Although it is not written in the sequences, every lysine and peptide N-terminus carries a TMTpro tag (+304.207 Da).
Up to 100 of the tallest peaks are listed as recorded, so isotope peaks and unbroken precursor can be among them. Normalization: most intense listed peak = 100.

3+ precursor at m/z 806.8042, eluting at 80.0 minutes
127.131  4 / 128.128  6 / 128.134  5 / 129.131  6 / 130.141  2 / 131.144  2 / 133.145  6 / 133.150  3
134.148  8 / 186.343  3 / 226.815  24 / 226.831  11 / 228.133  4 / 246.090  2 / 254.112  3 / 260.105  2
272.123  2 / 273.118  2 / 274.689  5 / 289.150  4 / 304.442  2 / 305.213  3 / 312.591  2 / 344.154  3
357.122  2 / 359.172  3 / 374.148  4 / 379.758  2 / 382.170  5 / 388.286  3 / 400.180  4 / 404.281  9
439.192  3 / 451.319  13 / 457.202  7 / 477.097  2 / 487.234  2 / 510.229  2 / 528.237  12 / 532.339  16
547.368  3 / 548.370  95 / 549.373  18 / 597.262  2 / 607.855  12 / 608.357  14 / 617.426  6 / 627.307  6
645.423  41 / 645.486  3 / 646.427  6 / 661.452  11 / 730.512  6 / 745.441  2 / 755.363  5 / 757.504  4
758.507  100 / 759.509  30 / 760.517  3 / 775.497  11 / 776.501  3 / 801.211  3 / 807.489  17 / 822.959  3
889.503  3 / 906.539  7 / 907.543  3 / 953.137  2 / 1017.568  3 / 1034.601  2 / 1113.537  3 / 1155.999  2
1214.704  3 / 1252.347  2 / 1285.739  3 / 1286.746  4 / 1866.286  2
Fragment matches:
reporter ion 127.13
reporter ion 128.13
reporter ion 128.13
reporter ion 129.13
reporter ion 130.14
reporter ion 131.14
reporter ion 133.15
reporter ion 133.15
reporter ion 134.15
int VQ 228.13
int MN 246.09
int PSS-H2O 254.11
int QM 260.11
int PSS 272.12
int SQG 273.12
y2++ 274.69
tag ion 305.21
int SQGA 344.15
int VQM 359.17
int QMN 374.15
int PSSQ 400.18
b1 404.28
y1 451.32
int PSSQG 457.20
int QMNL 487.23
int PSSQGA 528.24
b2 532.34
y2 548.37
y2 iso1 549.37
a3 617.43
b3 645.42
b3 iso1 646.43
y3 661.45
a4 730.51
b4 758.51
b4 iso1 759.51
b4 iso2 760.52
y4 775.50
y4 iso1 776.50
y5-NH3 889.50
y5 906.54
y5 iso1 907.54
y6-NH3 1017.57
y6 1034.60
b9 1214.70
b10 1285.74
b10 iso1 1286.75
Call: VQLIPSSQGAVQMNLPK
Posterior probability: 0.99
Elemental formula: C95[13C]14H186N24[15N]4O30S; Matched intensity: 77%; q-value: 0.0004; Source protein: Putative hemagglutinin/hemolysin-related protein (Bd0688, Q6MQ00); Neutral mass: 2417.391 Da; Residues the ladder does not order: P5-G9

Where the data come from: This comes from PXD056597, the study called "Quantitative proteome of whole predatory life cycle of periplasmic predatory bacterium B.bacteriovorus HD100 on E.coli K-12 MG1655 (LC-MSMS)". Origin (species): Bdellovibrio bacteriovorus HD100. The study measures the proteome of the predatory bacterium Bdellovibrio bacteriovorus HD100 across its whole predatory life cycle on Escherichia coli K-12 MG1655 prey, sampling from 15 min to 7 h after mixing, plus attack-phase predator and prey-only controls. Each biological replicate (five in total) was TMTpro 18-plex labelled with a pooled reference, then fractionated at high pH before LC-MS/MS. Recorded for this sample: strain: HD100 and K-12 MG1655; material: cell pellet; genotype: wild type; medium: Ca/HEPES buffer. Proteolysis: trypsin. Acquisition instrument: Orbitrap Fusion Lumos.